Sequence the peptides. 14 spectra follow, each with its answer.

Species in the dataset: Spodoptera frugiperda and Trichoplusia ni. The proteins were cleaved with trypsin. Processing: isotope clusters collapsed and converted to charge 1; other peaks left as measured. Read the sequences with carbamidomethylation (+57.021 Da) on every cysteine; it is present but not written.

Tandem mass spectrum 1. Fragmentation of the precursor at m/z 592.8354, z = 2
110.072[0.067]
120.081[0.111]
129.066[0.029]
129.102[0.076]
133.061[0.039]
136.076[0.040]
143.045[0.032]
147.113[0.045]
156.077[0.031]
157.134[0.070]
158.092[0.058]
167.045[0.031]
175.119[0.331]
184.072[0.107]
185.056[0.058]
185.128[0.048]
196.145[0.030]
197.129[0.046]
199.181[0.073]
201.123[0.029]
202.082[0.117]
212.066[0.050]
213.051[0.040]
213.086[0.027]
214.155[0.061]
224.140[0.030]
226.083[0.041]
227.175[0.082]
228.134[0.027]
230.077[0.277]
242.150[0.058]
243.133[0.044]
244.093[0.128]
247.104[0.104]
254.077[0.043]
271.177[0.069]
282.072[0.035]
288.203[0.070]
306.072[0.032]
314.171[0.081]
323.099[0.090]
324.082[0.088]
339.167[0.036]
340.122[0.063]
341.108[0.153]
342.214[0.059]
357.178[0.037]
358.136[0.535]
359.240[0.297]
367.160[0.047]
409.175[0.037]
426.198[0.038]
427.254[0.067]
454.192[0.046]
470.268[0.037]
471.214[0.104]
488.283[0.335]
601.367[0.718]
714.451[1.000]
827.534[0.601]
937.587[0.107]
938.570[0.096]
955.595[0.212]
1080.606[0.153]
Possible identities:
1. NDQLLLEAIR, almost certain
Formula: C51H89N15O17
Calculated monoisotopic mass: 1183.6561 Da
Mass error: +0.1 ppm
Bond coverage: 8 of 9
Fragment assignments: 714.451: y6, 601.367: y5, 827.534: y7, 358.136: b3, 488.283: y4, 175.119: y1, 359.240: y3, 230.077: b2, 955.595: y8, 341.108: b3-NH3, 244.093: int. DQ, 202.082: a2, 937.587: y8-H2O, 938.570: y8-NH3, 227.175: int. LL, 314.171: int. LEA, 199.181: int. LL-CO, 157.134: int. AI-CO, 288.203: y2, 271.177: y2-NH3, 427.254: int. LLEA, 340.122: b3-H2O, 214.155: int. QL-CO, 342.214: y3-NH3, 158.092: y1-NH3, 242.150: int. QL, 212.066: b2-H2O, 185.128: int. AI, 454.192: b4-NH3, 243.133: int. LE, 213.051: b2-NH3, 470.268: y4-H2O, 357.178: int. DQL

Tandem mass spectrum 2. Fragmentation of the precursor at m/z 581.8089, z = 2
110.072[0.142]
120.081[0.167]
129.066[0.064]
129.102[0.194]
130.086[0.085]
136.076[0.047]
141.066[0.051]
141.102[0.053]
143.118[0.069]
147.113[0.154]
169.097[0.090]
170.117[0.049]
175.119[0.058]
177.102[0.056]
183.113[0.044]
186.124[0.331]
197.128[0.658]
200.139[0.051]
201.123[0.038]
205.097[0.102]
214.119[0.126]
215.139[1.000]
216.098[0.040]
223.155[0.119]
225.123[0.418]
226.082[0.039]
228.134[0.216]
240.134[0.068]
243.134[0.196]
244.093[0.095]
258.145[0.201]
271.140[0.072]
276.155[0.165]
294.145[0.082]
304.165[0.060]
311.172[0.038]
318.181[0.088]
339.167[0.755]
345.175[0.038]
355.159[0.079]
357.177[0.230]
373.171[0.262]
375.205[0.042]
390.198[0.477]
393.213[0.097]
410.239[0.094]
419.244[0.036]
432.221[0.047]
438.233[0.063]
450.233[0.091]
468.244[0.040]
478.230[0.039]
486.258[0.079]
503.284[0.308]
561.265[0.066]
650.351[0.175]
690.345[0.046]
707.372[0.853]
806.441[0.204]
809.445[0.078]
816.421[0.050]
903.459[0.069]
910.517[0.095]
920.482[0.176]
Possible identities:
1. ELNVGFLNEK, almost certain
Formula: C52H83N13O17
Calculated monoisotopic mass: 1161.6030 Da
Mass error: +0.2 ppm
Bond coverage: 8 of 9
Fragment assignments: 215.139: a2, 707.372: y6, 339.167: b3-H2O, 390.198: y3, 225.123: b2-H2O, 186.124: int. NV-CO, 503.284: y4, 373.171: y3-NH3, 357.177: b3, 228.134: int. LN, 806.441: y7, 258.145: y2-H2O, 243.134: b2, 129.102: y1-H2O, 920.482: y8, 650.351: y5, 120.081: F immonium, 276.155: y2, 147.113: y1, 214.119: int. NV, 205.097: int. GF, 244.093: int. NE, 318.181: int. GFL, 130.086: y1-NH3, 486.258: y4-NH3, 271.140: int. NVG, 903.459: y8-NH3, 438.233: b4-H2O, 304.165: int. VGF, 177.102: int. GF-CO, 200.139: int. LN-CO, 432.221: int. GFLN, 690.345: y6-NH3, 375.205: int. FLN, 216.098: int. NE-CO, 226.082: int. NE-H2O

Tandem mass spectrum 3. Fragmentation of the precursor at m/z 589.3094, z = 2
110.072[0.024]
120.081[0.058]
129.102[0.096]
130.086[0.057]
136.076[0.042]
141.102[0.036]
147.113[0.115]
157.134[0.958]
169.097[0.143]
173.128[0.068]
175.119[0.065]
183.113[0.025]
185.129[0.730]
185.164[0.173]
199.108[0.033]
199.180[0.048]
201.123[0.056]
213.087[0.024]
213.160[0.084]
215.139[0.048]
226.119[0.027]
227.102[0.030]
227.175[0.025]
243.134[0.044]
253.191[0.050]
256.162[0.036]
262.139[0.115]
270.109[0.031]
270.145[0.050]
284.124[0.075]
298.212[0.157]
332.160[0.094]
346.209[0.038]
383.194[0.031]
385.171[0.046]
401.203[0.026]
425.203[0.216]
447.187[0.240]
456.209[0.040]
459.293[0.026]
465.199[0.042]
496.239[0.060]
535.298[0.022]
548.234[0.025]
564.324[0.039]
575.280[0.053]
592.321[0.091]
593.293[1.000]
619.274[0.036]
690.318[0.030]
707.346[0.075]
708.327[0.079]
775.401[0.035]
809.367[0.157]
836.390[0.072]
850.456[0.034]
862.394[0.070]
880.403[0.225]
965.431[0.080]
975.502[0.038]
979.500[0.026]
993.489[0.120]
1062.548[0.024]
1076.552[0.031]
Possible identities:
1. ALLATDPAYDK, almost certain
Formula: C53H84N12O18
Calculated monoisotopic mass: 1176.6027 Da
Mass error: +1.4 ppm
Bond coverage: 9 of 10
Fragment assignments: 593.293: y5, 157.134: a2, 185.129: b2, 447.187: int. DPAY, 880.403: y8, 425.203: y3, 298.212: b3, 809.367: y7, 169.097: int. PA, 993.489: y9, 147.113: y1, 262.139: y2, 129.102: y1-H2O, 332.160: int. PAY, 708.327: y6, 284.124: int. DPA, 862.394: y8-H2O, 496.239: y4, 130.086: y1-NH3, 575.280: y5-H2O, 199.180: int. LL-CO, 385.171: int. ATDP, 136.076: Y immonium, 141.102: int. PA-CO, 401.203: int. LATD, 227.175: int. LL, 213.087: int. DP

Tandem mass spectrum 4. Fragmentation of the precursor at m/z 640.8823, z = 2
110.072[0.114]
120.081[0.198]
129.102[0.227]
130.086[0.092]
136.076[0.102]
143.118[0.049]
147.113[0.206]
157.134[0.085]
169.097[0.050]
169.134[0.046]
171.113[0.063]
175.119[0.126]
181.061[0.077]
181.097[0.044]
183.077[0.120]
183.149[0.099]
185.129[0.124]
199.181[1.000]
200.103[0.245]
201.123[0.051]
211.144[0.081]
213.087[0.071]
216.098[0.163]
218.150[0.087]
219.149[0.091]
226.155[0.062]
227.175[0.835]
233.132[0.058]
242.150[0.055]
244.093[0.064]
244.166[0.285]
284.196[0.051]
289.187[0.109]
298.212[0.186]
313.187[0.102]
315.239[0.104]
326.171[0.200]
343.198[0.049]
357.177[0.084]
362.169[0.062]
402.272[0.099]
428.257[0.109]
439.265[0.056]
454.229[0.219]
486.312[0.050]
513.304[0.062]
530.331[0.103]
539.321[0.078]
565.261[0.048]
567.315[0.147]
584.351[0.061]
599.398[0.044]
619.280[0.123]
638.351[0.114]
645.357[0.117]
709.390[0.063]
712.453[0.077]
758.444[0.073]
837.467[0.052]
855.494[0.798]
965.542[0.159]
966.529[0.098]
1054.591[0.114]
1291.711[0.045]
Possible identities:
1. LLAQPLDQLAAK, almost certain
Formula: C58H101N15O17
Calculated monoisotopic mass: 1279.7500 Da
Mass error: +0.0 ppm
Bond coverage: 10 of 11
Fragment assignments: 199.181: a2, 227.175: b2, 855.494: y8, 200.103: int. AQ, 129.102: y1-H2O, 454.229: int. QPLD, 147.113: y1, 326.171: int. PLD, 298.212: b3, 216.098: int. DQ-CO, 965.542: y9-H2O, 567.315: int. PLDQL, 185.129: int. LA, 645.357: y6, 1054.591: y10, 638.351: int. PLDQLA, 289.187: y3, 530.331: y5, 313.187: int. LAQ, 183.149: int. PL-CO, 402.272: y4, 966.529: y9-NH3, 130.086: y1-NH3, 218.150: y2, 157.134: int. LA-CO, 357.177: int. LDQ, 211.144: int. PL, 758.444: y7, 244.093: int. DQ, 513.304: y5-NH3, 242.150: int. QL, 201.123: y2-NH3

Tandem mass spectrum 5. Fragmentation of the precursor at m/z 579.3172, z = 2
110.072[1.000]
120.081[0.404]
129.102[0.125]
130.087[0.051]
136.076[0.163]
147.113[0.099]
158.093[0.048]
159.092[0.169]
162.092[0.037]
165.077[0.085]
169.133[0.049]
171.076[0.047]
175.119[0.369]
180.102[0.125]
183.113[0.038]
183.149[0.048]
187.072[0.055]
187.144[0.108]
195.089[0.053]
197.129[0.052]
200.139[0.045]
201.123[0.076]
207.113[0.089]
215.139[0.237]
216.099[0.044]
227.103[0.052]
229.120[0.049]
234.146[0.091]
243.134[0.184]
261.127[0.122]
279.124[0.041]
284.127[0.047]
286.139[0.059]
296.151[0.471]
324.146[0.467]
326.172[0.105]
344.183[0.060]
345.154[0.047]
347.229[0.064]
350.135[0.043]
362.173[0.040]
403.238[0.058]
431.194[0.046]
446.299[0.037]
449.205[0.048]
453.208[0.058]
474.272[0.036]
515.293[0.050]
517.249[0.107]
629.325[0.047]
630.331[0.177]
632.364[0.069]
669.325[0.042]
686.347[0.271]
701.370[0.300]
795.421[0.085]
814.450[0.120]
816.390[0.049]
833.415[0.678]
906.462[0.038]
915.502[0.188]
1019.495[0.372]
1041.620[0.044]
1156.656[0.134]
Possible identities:
1. LETLALNNNR, almost certain
Formula: C48H84N16O17
Calculated monoisotopic mass: 1156.6200 Da
Mass error: -0.2 ppm
Bond coverage: 6 of 9
Protein: SFRICE_018658 (SFRICE_018658, A0A2H1WDY9)
Fragment assignments: 175.119: y1, 701.370: y6, 215.139: a2, 915.502: y8, 243.134: b2, 630.331: y5, 814.450: y7, 517.249: y4, 326.172: b3-H2O, 344.183: b3, 158.093: y1-NH3

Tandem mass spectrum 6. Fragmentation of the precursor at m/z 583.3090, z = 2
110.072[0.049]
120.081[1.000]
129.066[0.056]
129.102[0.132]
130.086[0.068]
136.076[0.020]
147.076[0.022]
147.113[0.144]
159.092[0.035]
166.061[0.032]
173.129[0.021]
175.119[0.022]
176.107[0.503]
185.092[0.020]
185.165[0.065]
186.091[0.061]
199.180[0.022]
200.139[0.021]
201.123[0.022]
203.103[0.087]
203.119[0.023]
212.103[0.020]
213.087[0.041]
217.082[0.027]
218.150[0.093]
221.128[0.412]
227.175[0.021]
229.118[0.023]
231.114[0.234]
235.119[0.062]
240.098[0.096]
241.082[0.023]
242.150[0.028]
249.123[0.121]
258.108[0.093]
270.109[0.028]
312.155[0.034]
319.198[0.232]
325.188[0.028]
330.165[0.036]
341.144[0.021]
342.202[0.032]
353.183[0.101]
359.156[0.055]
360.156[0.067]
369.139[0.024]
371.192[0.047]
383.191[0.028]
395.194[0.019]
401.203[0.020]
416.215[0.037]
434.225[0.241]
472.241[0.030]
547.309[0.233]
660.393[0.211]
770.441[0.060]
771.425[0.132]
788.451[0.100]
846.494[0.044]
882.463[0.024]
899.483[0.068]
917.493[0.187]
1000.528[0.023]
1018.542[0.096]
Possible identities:
1. FTEQLLDTAK, almost certain
Formula: C52H84N12O18
Calculated monoisotopic mass: 1164.6027 Da
Mass error: +0.7 ppm
Bond coverage: 9 of 9
Fragment assignments: 120.081: F immonium, 221.128: a2, 434.225: y4, 231.114: b2-H2O, 547.309: y5, 319.198: y3, 660.393: y6, 917.493: y8, 147.113: y1, 129.102: y1-H2O, 771.425: y7-NH3, 249.123: b2, 353.183: int. EQL-H2O, 788.451: y7, 240.098: int. EQ-H2O, 1018.542: y9, 258.108: int. EQ, 218.150: y2, 899.483: y8-H2O, 130.086: y1-NH3, 360.156: b3-H2O, 770.441: y7-H2O, 359.156: int. TEQ, 371.192: int. EQL, 416.215: y4-H2O, 330.165: int. LDT, 312.155: int. LDT-H2O, 342.202: int. LLD, 472.241: int. TEQL, 242.150: int. QL, 217.082: int. DT, 1000.528: y9-H2O, 229.118: int. LD, 201.123: y2-NH3, 199.180: int. LL-CO, 341.144: int. TEQ-H2O, 227.175: int. LL, 200.139: y2-H2O, 401.203: int. LDTA

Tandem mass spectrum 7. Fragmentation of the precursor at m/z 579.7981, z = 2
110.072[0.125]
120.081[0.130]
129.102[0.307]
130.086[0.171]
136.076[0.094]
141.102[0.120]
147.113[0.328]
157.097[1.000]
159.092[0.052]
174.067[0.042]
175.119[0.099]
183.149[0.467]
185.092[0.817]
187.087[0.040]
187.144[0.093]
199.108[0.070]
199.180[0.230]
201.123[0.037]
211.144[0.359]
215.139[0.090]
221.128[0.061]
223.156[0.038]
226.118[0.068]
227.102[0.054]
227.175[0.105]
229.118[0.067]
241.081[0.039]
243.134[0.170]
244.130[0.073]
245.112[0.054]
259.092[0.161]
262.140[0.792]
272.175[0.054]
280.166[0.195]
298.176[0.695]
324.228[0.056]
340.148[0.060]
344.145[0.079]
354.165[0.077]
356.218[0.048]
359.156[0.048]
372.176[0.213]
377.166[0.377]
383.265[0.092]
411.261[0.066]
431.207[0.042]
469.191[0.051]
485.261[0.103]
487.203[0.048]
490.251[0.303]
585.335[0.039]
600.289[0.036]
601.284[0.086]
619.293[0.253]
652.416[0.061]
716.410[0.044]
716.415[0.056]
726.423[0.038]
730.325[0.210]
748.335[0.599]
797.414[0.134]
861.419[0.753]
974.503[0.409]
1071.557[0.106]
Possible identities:
1. SPLIEELDDK, almost certain
Formula: C50H83N11O20
Calculated monoisotopic mass: 1157.5816 Da
Mass error: +0.1 ppm
Bond coverage: 9 of 9
Fragment assignments: 157.097: a2, 185.092: b2, 262.140: y2, 861.419: y7, 298.176: b3, 748.335: y6, 183.149: int. PL-CO, 974.503: y8, 377.166: y3, 211.144: int. PL, 147.113: y1, 129.102: y1-H2O, 490.251: y4, 619.293: y5, 199.180: int. LI-CO, 372.176: int. IEE, 730.325: y6-H2O, 280.166: b3-H2O, 130.086: y1-NH3, 243.134: int. IE, 259.092: int. EE, 1071.557: y9, 227.175: int. LI, 485.261: int. LIEE, 383.265: a4, 215.139: int. IE-CO, 601.284: y5-H2O, 344.145: int. LDD, 354.165: int. IEE-H2O, 244.130: y2-H2O, 229.118: int. LD, 411.261: b4, 324.228: int. PLI, 245.112: y2-NH3, 487.203: int. EELD, 356.218: int. LIE, 359.156: y3-H2O, 241.081: int. EE-H2O, 201.123: int. LD-CO

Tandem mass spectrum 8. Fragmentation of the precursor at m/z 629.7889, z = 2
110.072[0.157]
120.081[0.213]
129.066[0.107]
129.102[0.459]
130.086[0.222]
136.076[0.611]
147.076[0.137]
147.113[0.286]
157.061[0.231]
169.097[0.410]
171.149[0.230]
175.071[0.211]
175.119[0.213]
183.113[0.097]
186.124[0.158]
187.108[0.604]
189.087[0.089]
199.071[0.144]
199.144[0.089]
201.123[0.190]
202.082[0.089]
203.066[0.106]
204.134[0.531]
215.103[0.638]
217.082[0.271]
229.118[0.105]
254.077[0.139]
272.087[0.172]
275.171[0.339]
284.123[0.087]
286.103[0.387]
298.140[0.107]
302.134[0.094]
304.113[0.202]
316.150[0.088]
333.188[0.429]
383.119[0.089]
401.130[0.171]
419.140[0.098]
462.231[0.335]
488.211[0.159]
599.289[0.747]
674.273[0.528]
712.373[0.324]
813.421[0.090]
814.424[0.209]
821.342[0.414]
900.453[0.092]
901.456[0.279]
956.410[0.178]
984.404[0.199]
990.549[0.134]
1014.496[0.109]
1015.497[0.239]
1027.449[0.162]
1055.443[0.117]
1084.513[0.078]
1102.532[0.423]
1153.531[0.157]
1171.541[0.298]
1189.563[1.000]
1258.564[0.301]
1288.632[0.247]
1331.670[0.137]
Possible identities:
1. SREDADFYAGK, highly likely
Formula: C54H79N15O20
Calculated monoisotopic mass: 1257.5626 Da
Mass error: +0.5 ppm
Bond coverage: 7 of 10
Protein: Large ribosomal subunit protein eL33 (LOC118262915, Q962S9)
Fragment assignments: 136.076: Y immonium, 187.108: y2-NH3, 204.134: y2, 674.273: b6, 129.102: y1-H2O, 821.342: b7, 275.171: y3, 1258.564: prec, 1171.541: y10, 147.113: y1, 130.086: y1-NH3, 120.081: F immonium, 984.404: b8, 956.410: a8, 1027.449: a9, 488.211: b4, 186.124: y2-H2O, 1153.531: y10-H2O, 1055.443: b9

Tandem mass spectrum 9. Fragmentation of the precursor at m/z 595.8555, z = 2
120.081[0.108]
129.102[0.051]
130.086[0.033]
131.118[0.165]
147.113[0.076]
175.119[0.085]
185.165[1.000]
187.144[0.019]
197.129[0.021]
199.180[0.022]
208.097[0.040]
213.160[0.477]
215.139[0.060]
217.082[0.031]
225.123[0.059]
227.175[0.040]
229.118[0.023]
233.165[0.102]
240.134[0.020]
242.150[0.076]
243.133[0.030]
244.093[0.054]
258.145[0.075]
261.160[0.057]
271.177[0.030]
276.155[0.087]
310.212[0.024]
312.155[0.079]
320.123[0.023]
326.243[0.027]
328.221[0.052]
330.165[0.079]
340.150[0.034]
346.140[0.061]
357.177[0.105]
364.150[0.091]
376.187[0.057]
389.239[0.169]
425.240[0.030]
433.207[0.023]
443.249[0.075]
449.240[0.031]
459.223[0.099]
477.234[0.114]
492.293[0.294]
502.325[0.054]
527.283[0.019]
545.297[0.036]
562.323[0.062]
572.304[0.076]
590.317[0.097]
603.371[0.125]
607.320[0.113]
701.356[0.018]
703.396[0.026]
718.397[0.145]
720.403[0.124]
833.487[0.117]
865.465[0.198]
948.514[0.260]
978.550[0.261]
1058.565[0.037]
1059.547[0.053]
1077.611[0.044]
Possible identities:
1. IVLFDTLLEK, almost certain
Formula: C57H95N11O16
Calculated monoisotopic mass: 1189.6958 Da
Mass error: +0.5 ppm
Bond coverage: 9 of 9
Fragment assignments: 185.165: a2, 213.160: b2, 978.550: y8, 865.465: y7, 389.239: y3, 718.397: y6, 603.371: y5, 477.234: int. LFDT, 120.081: F immonium, 233.165: int. LF-CO, 364.150: int. FDT, 276.155: y2, 330.165: int. DTL, 312.155: int. DTL-H2O, 147.113: y1, 258.145: y2-H2O, 443.249: int. DTLL, 346.140: int. FDT-H2O, 215.139: int. TL, 225.123: int. LE-H2O, 261.160: int. LF, 376.187: int. LFD, 502.325: y4, 328.221: int. TLL, 129.102: y1-H2O, 1077.611: y9, 227.175: int. LL, 130.086: y1-NH3, 217.082: int. DT, 243.133: int. LE, 326.243: b3, 310.212: int. TLL-H2O, 199.180: int. LL-CO, 197.129: int. TL-H2O, 187.144: int. TL-CO

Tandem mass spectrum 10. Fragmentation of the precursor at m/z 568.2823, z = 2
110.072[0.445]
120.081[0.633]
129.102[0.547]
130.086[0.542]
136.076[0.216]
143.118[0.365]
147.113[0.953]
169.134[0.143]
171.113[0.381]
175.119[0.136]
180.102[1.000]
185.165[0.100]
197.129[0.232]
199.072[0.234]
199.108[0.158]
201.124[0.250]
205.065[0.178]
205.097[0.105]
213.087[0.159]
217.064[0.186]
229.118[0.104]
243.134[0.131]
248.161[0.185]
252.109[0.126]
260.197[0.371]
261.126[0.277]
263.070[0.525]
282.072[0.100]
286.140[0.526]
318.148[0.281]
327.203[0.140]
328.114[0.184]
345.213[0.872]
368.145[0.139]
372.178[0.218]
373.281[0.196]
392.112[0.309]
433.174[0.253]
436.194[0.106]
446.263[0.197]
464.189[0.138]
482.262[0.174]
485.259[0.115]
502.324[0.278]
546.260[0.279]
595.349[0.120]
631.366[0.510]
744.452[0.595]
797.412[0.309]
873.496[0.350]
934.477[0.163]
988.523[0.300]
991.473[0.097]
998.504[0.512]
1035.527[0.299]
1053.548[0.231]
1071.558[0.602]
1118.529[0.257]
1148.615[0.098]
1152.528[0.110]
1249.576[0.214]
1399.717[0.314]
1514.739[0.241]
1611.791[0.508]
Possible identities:
1. M(ox)DELEELLK, almost certain
Formula: C48H82N10O19S
Calculated monoisotopic mass: 1134.5478 Da
Mass error: +1.9 ppm
Bond coverage: 8 of 8
Fragment assignments: 147.113: y1, 744.452: y6, 129.102: y1-H2O, 130.086: y1-NH3, 263.070: b2, 631.366: y5, 260.197: y2, 873.496: y7, 392.112: b3, 988.523: y8, 502.324: y4, 199.072: b2-CH4SO, 372.178: int. ELE, 373.281: y3, 328.114: b3-CH4SO, 485.259: int. LEEL

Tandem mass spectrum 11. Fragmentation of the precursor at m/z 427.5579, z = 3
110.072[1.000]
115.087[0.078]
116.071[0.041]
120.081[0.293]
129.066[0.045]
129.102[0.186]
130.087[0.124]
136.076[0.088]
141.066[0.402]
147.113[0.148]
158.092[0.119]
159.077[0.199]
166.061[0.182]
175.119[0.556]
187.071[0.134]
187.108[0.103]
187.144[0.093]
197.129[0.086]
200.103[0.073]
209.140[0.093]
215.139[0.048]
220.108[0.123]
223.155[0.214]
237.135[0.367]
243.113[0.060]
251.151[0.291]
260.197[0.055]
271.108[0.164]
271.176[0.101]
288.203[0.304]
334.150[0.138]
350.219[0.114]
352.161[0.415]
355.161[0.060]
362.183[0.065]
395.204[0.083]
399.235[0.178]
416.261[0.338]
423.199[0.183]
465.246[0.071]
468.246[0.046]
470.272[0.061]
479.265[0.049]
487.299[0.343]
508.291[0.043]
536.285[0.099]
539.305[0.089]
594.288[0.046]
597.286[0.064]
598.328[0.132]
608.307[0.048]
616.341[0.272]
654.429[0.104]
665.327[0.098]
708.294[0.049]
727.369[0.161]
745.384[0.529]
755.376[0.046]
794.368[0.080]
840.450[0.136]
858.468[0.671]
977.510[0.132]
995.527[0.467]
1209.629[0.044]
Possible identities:
1. ADVHLEEAQIR, almost certain
Formula: C54H89N17O19
Calculated monoisotopic mass: 1279.6521 Da
Mass error: -0.2 ppm
Bond coverage: 10 of 10
Fragment assignments: 110.072: H immonium, 858.468: y7, 175.119: y1, 745.384: y6, 995.527: y8, 352.161: int. DVH, 237.135: int. VH, 487.299: y4, 416.261: y3, 288.203: y2, 251.151: int. HL, 616.341: y5, 223.155: int. HL-CO, 159.077: a2, 423.199: b4, 399.235: y3-NH3, 727.369: y6-H2O, 840.450: y7-H2O, 187.071: b2, 977.510: y8-H2O, 598.328: y5-H2O, 158.092: y1-NH3, 350.219: int. VHL, 271.176: y2-NH3, 536.285: b5, 665.327: b6, 209.140: int. VH-CO, 395.204: a4, 794.368: b7, 200.103: int. AQ, 465.246: int. DVHL, 470.272: y4-NH3, 479.265: int. VHLE, 1209.629: y10, 508.291: a5

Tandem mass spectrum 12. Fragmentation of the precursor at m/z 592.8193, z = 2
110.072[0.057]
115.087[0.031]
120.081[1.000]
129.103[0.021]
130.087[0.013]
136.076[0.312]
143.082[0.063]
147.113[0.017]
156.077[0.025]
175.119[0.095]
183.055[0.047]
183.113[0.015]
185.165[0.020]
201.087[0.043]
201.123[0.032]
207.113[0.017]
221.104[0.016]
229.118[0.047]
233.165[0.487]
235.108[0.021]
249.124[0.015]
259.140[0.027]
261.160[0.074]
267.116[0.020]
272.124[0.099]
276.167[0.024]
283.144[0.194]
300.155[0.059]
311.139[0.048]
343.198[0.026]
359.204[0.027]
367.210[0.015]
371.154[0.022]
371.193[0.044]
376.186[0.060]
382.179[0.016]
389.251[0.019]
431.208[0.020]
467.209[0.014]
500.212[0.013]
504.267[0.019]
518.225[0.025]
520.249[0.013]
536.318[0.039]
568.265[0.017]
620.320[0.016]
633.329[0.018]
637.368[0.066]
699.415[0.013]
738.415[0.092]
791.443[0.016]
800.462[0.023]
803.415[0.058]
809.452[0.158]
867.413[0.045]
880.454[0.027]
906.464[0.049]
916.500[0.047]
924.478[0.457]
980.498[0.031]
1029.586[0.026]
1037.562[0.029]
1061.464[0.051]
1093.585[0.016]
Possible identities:
1. FIDATTFITR, almost certain
Formula: C55H85N13O16
Calculated monoisotopic mass: 1183.6237 Da
Mass error: +0.3 ppm
Bond coverage: 9 of 9
Protein: Mitochondrial import inner membrane translocase subunit (SFRICE_000632, A0A2H1WI87)
Fragment assignments: 120.081: F immonium, 233.165: a2, 924.478: y8, 809.452: y7, 175.119: y1, 738.415: y6, 261.160: b2, 637.368: y5, 376.186: b3, 300.155: int. IDA, 906.464: y8-H2O, 229.118: int. ID, 536.318: y4, 201.123: int. ID-CO, 1037.562: y9, 259.140: y2-NH3, 276.167: y2, 389.251: y3, 791.443: y7-H2O, 249.124: int. TF

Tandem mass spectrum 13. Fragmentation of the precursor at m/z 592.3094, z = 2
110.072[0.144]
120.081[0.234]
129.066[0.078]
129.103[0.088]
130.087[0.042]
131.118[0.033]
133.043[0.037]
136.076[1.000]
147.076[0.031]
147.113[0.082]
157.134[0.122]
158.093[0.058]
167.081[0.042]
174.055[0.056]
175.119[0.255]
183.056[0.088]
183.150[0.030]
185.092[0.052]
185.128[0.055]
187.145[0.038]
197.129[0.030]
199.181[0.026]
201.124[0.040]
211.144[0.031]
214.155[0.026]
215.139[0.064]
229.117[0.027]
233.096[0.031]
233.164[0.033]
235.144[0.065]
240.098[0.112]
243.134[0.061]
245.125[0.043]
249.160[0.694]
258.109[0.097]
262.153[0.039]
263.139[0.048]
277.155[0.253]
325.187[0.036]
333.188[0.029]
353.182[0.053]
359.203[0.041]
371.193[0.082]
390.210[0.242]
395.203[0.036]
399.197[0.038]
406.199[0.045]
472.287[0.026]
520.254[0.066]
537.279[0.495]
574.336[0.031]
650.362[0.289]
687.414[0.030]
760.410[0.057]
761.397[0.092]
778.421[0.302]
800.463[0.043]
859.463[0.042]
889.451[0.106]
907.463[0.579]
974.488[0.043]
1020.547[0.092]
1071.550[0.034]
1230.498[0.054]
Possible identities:
1. YLEQIFGASR, almost certain
Formula: C54H82N14O16
Calculated monoisotopic mass: 1182.6033 Da
Mass error: +0.8 ppm
Bond coverage: 9 of 9
Fragment assignments: 136.076: Y immonium, 249.160: a2, 907.463: y8, 537.279: y5, 778.421: y7, 650.362: y6, 175.119: y1, 277.155: b2, 390.210: y4, 120.081: F immonium, 240.098: int. EQ-H2O, 889.451: y8-H2O, 258.109: int. EQ, 761.397: y7-NH3, 1020.547: y9, 371.193: int. LEQ, 129.066: int. GA, 520.254: y5-NH3, 215.139: int. LE-CO, 243.134: int. LE, 158.093: y1-NH3, 760.410: y7-H2O, 353.182: int. LEQ-H2O, 406.199: b3, 245.125: y2-NH3, 262.153: y2, 333.188: y3

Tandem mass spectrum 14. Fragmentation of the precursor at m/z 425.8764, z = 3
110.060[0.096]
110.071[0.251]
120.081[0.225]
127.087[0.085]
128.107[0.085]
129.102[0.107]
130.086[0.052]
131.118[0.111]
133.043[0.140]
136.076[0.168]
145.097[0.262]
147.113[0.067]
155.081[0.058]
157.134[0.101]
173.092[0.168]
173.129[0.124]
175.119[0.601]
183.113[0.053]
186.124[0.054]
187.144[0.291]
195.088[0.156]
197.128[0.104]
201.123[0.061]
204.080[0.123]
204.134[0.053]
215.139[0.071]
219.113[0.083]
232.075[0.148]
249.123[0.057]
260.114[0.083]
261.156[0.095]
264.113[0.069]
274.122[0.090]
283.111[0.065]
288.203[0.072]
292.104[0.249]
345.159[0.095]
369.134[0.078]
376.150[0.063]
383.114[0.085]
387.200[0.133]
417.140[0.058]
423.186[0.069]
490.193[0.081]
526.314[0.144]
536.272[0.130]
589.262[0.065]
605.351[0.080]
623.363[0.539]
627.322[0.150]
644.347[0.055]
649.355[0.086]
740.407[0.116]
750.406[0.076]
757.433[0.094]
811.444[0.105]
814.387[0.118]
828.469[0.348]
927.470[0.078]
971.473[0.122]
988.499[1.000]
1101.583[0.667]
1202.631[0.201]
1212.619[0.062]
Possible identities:
1. M(ox)YENVPTHLR, highly likely
Formula: C55H86N16O17S
Calculated monoisotopic mass: 1274.6078 Da
Mass error: -0.3 ppm
Bond coverage: 4 of 9
Protein: SFRICE_002225 (SFRICE_002225, A0A2H1V5I0)
Fragment assignments: 175.119: y1, 623.363: y5, 110.071: H immonium, 136.076: Y immonium, 526.314: y4, 490.193: b4-CH4SO, 605.351: y5-H2O, 288.203: y2, 283.111: a2, 589.262: b5-CH4SO, 376.150: b3-CH4SO